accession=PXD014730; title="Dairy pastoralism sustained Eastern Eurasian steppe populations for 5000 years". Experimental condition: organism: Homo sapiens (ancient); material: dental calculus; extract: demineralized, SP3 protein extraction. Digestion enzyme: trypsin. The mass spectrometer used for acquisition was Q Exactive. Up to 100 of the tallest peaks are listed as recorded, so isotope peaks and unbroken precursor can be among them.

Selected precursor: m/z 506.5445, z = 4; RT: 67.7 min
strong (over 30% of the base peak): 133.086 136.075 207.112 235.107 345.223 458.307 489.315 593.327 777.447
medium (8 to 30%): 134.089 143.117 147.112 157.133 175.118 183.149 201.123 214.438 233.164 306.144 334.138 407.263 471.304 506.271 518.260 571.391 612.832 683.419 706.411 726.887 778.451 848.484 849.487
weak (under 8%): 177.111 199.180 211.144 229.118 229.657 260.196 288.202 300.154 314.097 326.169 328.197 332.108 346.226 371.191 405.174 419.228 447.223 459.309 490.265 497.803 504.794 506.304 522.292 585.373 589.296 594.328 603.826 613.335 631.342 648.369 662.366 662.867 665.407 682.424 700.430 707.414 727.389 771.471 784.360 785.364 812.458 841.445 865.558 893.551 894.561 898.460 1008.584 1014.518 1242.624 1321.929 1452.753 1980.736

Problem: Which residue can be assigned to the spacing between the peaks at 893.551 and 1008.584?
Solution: The distance between the peaks is 115.033, which fits the residue mass of asparagine (N) with deamidation, 115.027.

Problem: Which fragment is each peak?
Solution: y1 = 175.118; a2 = 201.123; b2 = 229.118; y4^2 = 229.657; y2 = 288.202; internal N[Deamidated]SE-H2O = 314.097; internal PIN[Deamidated] = 326.169; y3-NH3 = 328.197; internal N[Deamidated]SE = 332.108; y3 = 345.223; y3 iso1 = 346.226; y4 = 458.307; y4 iso1 = 459.309; b9^2 = 504.794; y5 = 571.391; b11-H2O^2 = 603.826; b11^2 = 612.832; b11^2 iso1 = 613.335; b12^2 = 662.366; b12^2 iso1 = 662.867; b6-H2O = 665.407; y6-H2O = 682.424; b6 = 683.419; y6 = 700.430; b13^2 = 726.887; b13^2 iso1 = 727.389; a8 = 865.558; b8 = 893.551; b8 iso1 = 894.561; b9 = 1008.584; b13 = 1452.753

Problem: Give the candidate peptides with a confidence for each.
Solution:
* VERGKLPIN[Deamidated]SEVEILGIR (85%)
* VERGKLPLN[Deamidated]SEVEILGIR (15%)
I/L variants: identical fragment masses.

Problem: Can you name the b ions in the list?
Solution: b2, b6, b8, b9, b11, b12 and b13.

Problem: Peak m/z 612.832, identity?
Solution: That peak, m/z 612.832, is b11^2: the first 11 residues (VERGKLPINSE), charge 2+.

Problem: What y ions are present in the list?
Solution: y1, y2, y3, y4, y5 and y6.